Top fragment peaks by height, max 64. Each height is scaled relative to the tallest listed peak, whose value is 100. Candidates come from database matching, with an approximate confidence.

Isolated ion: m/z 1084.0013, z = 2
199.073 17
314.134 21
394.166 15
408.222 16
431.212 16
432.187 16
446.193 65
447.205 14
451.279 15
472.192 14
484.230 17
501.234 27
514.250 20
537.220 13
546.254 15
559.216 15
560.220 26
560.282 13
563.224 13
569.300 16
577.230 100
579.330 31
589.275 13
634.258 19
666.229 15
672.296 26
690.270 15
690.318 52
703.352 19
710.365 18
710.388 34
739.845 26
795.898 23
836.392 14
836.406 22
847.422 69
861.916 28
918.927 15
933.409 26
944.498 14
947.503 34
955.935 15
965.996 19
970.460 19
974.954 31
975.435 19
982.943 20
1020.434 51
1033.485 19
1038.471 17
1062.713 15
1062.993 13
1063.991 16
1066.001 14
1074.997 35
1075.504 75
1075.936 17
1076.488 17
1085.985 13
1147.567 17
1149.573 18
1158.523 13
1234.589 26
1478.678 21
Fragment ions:
579.330 y4
710.365 y5
847.422 y6
1147.567 y9
1234.589 y10
795.898 y14++
918.927 y16++
982.943 y17++
1033.485 y18++
446.193 b4
577.230 b5
690.318 b6
933.409 b9
1020.434 b10
314.134 b3-NH3
559.216 b5-H2O
672.296 b6-H2O
1074.997 parent-H2O++
1075.504 parent-NH3++
Possible sequences:
1. TTQDMLGDASSNVHMQYLR [99%]
Calculated mass: 2165.9834 Da
Matched intensity: 46%
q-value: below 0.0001
Neutral mass: 2165.988 Da

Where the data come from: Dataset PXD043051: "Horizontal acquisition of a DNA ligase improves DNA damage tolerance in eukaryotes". The sample was taken from Adineta vaga. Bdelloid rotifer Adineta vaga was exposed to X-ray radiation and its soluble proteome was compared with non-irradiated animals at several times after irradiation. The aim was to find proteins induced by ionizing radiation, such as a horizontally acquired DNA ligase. Digestion was done with trypsin. Acquisition was done on timsTOF Pro.